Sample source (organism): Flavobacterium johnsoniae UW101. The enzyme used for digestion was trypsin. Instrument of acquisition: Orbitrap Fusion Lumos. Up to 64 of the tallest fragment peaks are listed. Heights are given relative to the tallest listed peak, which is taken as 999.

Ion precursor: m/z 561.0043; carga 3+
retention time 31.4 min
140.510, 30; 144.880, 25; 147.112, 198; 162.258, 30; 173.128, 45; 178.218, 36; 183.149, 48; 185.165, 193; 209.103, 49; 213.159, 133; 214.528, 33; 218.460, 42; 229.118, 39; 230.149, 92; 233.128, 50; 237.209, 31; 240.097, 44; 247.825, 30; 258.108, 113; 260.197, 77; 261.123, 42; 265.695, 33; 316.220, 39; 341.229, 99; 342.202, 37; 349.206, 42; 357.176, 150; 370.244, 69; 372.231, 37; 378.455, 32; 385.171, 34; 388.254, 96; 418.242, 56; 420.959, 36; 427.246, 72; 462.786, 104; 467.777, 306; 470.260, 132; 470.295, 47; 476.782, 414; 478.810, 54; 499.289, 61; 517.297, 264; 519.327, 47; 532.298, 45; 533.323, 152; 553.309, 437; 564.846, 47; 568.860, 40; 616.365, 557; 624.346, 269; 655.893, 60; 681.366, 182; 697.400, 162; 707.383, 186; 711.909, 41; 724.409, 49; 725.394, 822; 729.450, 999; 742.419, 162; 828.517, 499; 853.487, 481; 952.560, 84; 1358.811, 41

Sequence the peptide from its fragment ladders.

Precursor: m/z 561.0043; charge: 3+; neutral mass: 1679.991 Da.

With water plus a proton (19.018) as the starting point, the y ladder from the C-terminus reads:
y1 147.112: +128.094 = K
y2 260.197: +113.085 = L/I
y3 388.254: +128.057 = Q
y4 517.297: +129.043 = E
y5 616.365: +99.068 = V
y6 729.450: +113.085 = L/I
y7 828.517: +99.067 = V
Gap from the last y ion to MH+: 852.48 = an unassigned stretch

b series from the N-terminal end, starting value H+ (1.007):
b? 341.229: +340.222 = an unassigned stretch
b? 553.309: +212.080 = a mass that would fit D + P
b? 624.346: +71.037 = A
b? 725.394: +101.048 = T
b? 853.487: +128.093 = K
b? 952.560: +99.073 = V

Reading, N- to C-terminus: (340.222 Da)(212.080 Da)ATKVLVEQLK (unresolved stretches are given as masses). Any L could be I.

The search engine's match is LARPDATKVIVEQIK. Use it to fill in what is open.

LAR accounts for the 340.222 gap (calc. 340.222).
PD accounts for the 212.080 gap (calc. 212.080).
The peptide's calculated mass is 1679.993 Da.

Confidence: very high, 99%
Fragment ions:
729.450 → y6
725.394 → b7
616.365 → y5
828.517 → y7
853.487 → b8
553.309 → b5
476.782 → b9^2+
467.777 → b9-18^2+
624.346 → b6
517.297 → y4
147.112 → y1
185.165 → internal-VI-28
707.383 → b7-18
697.400 → a7
533.323 → b10^2+
357.176 → internal-VEQ
213.159 → internal-VI
470.260 → internal-IVEQ
258.108 → internal-EQ
341.229 → b3
388.254 → y3
230.149 → internal-TK
952.560 → b9
260.197 → y2
427.246 → b8^2+
370.244 → y3-18
499.289 → y4-18
418.242 → b8-18^2+
478.810 → y8^2+
470.295 → y8-17^2+
240.097 → internal-EQ-18
229.118 → internal-VE
342.202 → internal-IVE
385.171 → internal-PDAT